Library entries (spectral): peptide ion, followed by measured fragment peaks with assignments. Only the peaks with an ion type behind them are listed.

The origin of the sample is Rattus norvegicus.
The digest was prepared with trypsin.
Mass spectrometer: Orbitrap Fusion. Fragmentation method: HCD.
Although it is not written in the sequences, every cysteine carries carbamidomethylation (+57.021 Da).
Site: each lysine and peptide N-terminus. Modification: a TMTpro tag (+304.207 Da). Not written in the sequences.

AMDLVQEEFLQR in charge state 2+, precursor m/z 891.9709
120.081(22) [F immonium]
158.092(8) [y1-NH3]
175.119(73) [y1]
228.134(9) [int VQ]
242.150(8) [int LQ]
258.108(20) [int QE]
259.092(10) [int EE]
286.151(24) [y2-NH3]
303.178(11) [y2]
305.214(60) [tag ion]
348.257(28) [a1]
376.251(54) [b1]
387.151(15) [int QEE]
399.235(11) [y3-NH3]
416.261(13) [y3]
507.292(10) [b2]
563.330(57) [y4]
622.319(79) [b3]
692.372(34) [y5]
707.404(12) [a4]
735.403(55) [b4]
821.416(10) [y6]
834.471(55) [b5]
949.474(14) [y7]
962.531(14) [b6]
1048.542(18) [y8]
1091.573(13) [b7]
1161.626(100) [y9]
1220.616(14) [b8]
1276.653(14) [y10]
1407.695(15) [y11]
Match confidence: near certain, 99%

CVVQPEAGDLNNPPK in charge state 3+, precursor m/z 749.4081
258.108(15) [int EAG]
274.690(35) [y2 2+]
298.140(12) [int PEA]
305.214(52) [tag ion]
323.216(54) [y3 2+]
343.161(11) [int DLN]
355.161(7) [int QPE]
451.320(55) [y1]
465.245(36) [b1]
470.188(31) [int PEAGD]
536.318(13) [a2]
548.372(97) [y2]
564.313(56) [b2]
627.414(6) [y3-H2O]
635.386(7) [a3]
645.425(86) [y3]
663.382(72) [b3]
763.445(16) [a4]
791.440(100) [b4]
1017.534(8) [b6]
Match confidence: near certain, 99%

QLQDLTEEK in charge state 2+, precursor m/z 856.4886
305.214(48) [tag ion]
357.177(6) [int LQD]
405.278(21) [a1]
433.273(100) [b1]
451.320(69) [y1]
518.362(14) [a2]
546.357(39) [b2]
562.352(5) [y2-H2O]
580.362(37) [y2]
646.419(7) [a3]
674.415(35) [b3]
691.395(7) [y3-H2O]
709.405(28) [y3]
772.416(4) [b4-NH3]
789.442(95) [b4]
810.452(42) [y4]
847.485(8) [p-H2O 2+]
874.530(7) [a5]
902.526(27) [b5]
923.536(35) [y5]
985.564(8) [b6-H2O]
1003.573(16) [b6]
1038.563(21) [y6]
1114.605(5) [b7-H2O]
1132.617(14) [b7]
1149.595(4) [y7-NH3]
1166.622(9) [y7]
1261.659(21) [b8]
1279.701(11) [y8]
Match confidence: near certain, 99%